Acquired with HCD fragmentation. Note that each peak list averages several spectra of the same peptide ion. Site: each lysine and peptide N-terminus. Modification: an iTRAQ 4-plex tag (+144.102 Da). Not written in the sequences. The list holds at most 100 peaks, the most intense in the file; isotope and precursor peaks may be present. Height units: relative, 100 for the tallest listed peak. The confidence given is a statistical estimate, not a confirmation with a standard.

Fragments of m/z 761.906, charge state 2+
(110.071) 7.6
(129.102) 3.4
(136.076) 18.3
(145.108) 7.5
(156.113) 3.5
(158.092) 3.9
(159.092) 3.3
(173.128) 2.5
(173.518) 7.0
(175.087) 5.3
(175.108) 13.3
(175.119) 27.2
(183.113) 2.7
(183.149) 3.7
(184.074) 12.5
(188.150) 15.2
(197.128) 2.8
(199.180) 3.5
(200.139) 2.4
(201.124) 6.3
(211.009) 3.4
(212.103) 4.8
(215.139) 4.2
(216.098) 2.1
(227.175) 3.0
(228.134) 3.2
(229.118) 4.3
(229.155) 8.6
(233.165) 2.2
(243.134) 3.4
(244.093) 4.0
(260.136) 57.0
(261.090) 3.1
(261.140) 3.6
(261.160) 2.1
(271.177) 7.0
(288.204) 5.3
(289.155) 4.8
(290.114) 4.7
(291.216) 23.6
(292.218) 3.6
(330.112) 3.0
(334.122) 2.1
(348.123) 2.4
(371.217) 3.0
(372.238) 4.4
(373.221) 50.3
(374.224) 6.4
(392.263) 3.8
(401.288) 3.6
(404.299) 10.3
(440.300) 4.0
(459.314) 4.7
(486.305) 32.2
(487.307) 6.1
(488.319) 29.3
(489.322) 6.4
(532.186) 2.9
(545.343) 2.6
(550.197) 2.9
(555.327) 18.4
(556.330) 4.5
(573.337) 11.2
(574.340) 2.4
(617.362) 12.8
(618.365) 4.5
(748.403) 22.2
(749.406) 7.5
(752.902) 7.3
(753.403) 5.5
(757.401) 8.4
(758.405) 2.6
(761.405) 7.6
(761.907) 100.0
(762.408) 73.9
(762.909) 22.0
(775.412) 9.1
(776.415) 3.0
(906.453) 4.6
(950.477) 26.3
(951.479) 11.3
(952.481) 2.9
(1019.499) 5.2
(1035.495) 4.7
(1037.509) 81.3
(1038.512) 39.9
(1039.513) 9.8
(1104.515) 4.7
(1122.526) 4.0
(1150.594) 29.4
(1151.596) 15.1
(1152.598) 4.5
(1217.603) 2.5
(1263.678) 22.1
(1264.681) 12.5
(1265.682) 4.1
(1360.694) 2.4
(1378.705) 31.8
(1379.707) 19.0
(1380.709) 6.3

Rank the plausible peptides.
DLLSW(ox)MESIIR
How sure: secure, 99%
Close rivals: none close

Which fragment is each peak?
175.119 → y1
288.204 → y2
401.288 → y3
488.319 → y4
617.362 → y5
748.403 → y6
950.477 → y7
1037.509 → y8
1150.594 → y9
1263.678 → y10
260.136 → b1
373.221 → b2
486.305 → b3
573.337 → b4
775.412 → b5
906.453 → b6
1035.495 → b7
1122.526 → b8
158.092 → y1-NH3
271.177 → y2-NH3
1019.499 → y8-H2O
555.327 → b4-H2O
757.401 → b5-H2O
1104.515 → b8-H2O
1217.603 → b9-H2O
545.343 → a4
752.902 → parent-H2O^2
761.907 → parent^2
173.128 → LS-CO internal
183.113 → LS-H2O internal
199.180 → LL-CO internal
201.124 → LS internal
227.175 → LL internal
261.090 → ME internal
290.114 → SW(ox) internal
330.112 → MES-H2O internal
334.122 → W(ox)M internal
348.123 → MES internal
550.197 → SW(ox)ME internal
159.092 → immonium W
145.108 → cleaved tag
261.140 → b1+i
374.224 → b2+i
487.307 → b3+i
489.322 → y4+i
556.330 → b4-H2O+i
574.340 → b4+i
618.365 → y5+i
749.406 → y6+i
753.403 → parent-H2O^2+i
758.405 → b5-H2O+i
762.408 → parent^2+i
762.909 → parent^2+2i
776.415 → b5+i
951.479 → y7+i
952.481 → y7+2i
1038.512 → y8+i
1039.513 → y8+2i
1151.596 → y9+i
1152.598 → y9+2i
1264.681 → y10+i
1265.682 → y10+2i

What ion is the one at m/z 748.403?
m/z 748.403 is assigned as y6, that is, the last 6 residues (MESIIR), charge 1+.

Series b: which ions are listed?
b1, b2, b3, b4, b5, b6, b7 and b8.

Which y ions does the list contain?
y1, y2, y3, y4, y5, y6, y7, y8, y9 and y10.